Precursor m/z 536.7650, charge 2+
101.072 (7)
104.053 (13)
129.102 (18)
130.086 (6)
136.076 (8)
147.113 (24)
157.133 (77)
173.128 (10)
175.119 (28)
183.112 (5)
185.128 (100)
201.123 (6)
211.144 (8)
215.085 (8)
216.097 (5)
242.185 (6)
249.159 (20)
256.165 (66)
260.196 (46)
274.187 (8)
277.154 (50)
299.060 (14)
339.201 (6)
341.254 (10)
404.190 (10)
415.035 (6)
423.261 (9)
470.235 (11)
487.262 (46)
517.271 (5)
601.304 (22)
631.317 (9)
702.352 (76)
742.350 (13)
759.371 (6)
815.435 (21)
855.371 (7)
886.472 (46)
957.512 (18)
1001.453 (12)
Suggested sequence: unknown
Observed mass: 1071.515 Da

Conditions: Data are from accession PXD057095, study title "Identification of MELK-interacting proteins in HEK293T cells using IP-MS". Source organism: Homo sapiens. Sample details: strain: HEK293T; material: cell lysate; extract: anti-FLAG immunoprecipitate, 3×FLAG peptide eluate; time: 48 h after transfection. The peptides result from digestion with trypsin. Spectra from Q Exactive HF, fragmentation method HCD.